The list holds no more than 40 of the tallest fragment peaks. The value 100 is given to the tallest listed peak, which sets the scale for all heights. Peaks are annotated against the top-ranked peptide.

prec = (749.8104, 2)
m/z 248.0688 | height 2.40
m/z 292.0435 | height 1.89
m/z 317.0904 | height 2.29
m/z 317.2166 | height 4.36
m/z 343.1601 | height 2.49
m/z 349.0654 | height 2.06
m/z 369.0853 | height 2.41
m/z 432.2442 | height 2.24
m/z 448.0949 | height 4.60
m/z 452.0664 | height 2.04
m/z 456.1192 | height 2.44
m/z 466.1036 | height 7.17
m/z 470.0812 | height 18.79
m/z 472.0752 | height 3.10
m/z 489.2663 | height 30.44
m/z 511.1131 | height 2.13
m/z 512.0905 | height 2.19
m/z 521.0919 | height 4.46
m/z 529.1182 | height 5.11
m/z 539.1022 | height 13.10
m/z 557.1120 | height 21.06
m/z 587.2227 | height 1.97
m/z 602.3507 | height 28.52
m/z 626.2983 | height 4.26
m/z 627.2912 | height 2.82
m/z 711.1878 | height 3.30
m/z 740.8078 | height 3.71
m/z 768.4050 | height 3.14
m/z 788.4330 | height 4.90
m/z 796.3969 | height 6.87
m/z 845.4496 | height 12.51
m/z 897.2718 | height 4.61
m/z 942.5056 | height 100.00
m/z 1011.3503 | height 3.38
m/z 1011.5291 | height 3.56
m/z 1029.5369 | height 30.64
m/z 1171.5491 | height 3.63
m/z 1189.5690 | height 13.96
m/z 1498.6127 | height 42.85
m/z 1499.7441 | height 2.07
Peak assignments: 317.2166 -> y3, 432.2442 -> y4, 489.2663 -> y5, 602.3507 -> y6, 788.4330 -> y7, 845.4496 -> y8, 942.5056 -> y9, 1029.5369 -> y10, 1189.5690 -> y11, 470.0812 -> b3, 557.1120 -> b4, 711.1878 -> b6, 897.2718 -> b7, 1011.5291 -> y10-H2O, 1171.5491 -> y11-H2O, 292.0435 -> b2-H2O, 452.0664 -> b3-H2O, 539.1022 -> b4-H2O, 529.1182 -> a4, 740.8078 -> parent-H2O^2, 1498.6127 -> parent, 248.0688 -> int(SC[Carbamidomethyl]), 343.1601 -> int(IGDG)
Plausible peptides: {"C[Cysteinyl]SC[Carbamidomethyl]SPGWIGDGIK": "85%", "none of these": "15%"}
Mods: cysteinylation on C1 and carbamidomethylation on C3
Formula: C61H95N17O21S3
Calculated mass: 1497.6051 Da
Intensity explained: 86%
Cleavages seen: 9 of 12
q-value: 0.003
Taxon: Homo sapiens
Neutral mass: 1497.606 Da
Stretches of unproven order: C1-S2, G11-K13

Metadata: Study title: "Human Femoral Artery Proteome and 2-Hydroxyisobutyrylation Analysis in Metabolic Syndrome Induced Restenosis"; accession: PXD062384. The specimen is from Homo sapiens. The protein sample was treated with trypsin for digestion. Spectrometer: timsTOF Pro. Processing: isotope clusters collapsed and converted to charge 1; other peaks left as measured.